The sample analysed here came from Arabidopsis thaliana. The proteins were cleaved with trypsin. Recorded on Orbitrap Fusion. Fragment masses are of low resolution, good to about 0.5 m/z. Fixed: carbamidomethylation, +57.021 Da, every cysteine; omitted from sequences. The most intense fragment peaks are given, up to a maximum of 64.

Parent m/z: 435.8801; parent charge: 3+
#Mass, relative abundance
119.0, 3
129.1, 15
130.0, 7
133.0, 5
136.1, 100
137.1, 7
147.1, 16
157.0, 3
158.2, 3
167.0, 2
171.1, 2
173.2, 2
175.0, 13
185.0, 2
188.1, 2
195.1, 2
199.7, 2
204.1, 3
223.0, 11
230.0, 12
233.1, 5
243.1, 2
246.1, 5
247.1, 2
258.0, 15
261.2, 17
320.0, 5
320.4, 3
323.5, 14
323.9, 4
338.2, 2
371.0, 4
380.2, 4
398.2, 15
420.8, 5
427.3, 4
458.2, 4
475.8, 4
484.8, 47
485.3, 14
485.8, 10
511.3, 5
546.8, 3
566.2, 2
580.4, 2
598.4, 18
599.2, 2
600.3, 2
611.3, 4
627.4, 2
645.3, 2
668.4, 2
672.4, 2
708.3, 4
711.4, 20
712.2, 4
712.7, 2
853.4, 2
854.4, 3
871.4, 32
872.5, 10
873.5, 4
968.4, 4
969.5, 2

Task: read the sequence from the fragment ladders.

The precursor ion (m/z 435.8801, charge 3+) has a neutral mass of 1304.618 Da.

y ions: C-terminus first, starting mass water plus a proton (19.018):
y1 147.1: +128.1 = K/Q
y2 204.1: +57.0 = G
y3 261.2: +57.1 = G
y4 398.2: +137.0 = H
y5 511.3: +113.1 = L/I
y6 598.4: +87.1 = S
y7 711.4: +113.0 = L/I
y8 871.4: +160.0 = C(+57.02)
y9 968.4: +97.0 = P
Going from the last y ion to the whole peptide (MH+): 337.2 = a stretch that the mass alone does not identify

Series: b; read from: N-terminus; start: a proton (1.007):
b2 175.0: +174.0 = a mass that would fit S + S
b3 338.2: +163.2 = Y
b 708.3: +370.1 = a stretch that the mass alone does not identify

Together the steps give [gap 174.0]YPCLSLHGG(K/Q), with each open stretch written as its mass. Mass does not tell L from I, so L stands for either.

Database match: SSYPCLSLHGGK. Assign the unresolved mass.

174.0: SS, 174.064 by calculation
The whole peptide comes to 1304.618 Da, against 1304.618 measured.

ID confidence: 0.99
Ions assigned: 129.1 (y1-H2O), 136.1 (imm. Y), 147.1 (y1), 157.0 (b2-H2O), 175.0 (b2), 204.1 (y2), 261.2 (y3), 320.0 (b3-H2O), 323.5 (y9+++), 338.2 (b3), 380.2 (y4-H2O), 398.2 (y4), 427.3 (y8-H2O++), 475.8 (y9-H2O++), 484.8 (y9++), 511.3 (y5), 598.4 (y6), 708.3 (b6), 711.4 (y7), 853.4 (y8-H2O), 854.4 (y8-NH3), 871.4 (y8), 872.5 (y8 M+1), 968.4 (y9), 969.5 (y9 M+1)